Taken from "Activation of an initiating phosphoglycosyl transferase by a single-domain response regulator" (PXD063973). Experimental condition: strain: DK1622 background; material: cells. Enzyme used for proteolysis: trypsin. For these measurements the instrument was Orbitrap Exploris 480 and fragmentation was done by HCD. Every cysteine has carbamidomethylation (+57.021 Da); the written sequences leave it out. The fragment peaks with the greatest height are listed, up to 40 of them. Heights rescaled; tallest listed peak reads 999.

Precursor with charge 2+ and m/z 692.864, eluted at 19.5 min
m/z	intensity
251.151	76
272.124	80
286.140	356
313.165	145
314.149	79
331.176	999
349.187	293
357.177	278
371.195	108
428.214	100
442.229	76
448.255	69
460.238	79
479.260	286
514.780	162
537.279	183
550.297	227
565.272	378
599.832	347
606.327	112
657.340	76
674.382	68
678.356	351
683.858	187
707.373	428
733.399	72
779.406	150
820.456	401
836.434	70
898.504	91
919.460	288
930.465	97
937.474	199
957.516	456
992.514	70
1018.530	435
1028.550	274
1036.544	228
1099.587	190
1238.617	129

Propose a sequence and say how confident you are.
ADVAAHITGTVW[Oxidation]K (highly likely, 90%)

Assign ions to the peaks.
- 349.19: y2
- 448.26: y3
- 606.33: y5
- 707.37: y6
- 820.46: y7
- 957.52: y8
- 479.26: y8 2+
- 1028.55: y9
- 514.78: y9 2+
- 1099.59: y10
- 550.30: y10 2+
- 599.83: y11 2+
- 657.34: y12 2+
- 286.14: b3
- 357.18: b4
- 428.21: b5
- 565.27: b6
- 678.36: b7
- 779.41: b8
- 937.47: b10
- 1036.54: b11
- 1238.62: b12
- 331.18: y2-H2O
- 919.46: b10-H2O
- 460.24: b10-H2O 2+
- 1018.53: b11-H2O
- 537.28: a6
- 683.86: prec-H2O 2+
- 251.15: internal-HI

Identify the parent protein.
Biotin/lipoic acid binding domain protein (MXAN_5594, Q1D0U0), residues 2 to 14.

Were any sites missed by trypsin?
Zero missed sites.

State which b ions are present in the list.
b3, b4, b5, b6, b7, b8, b10, b11 and b12.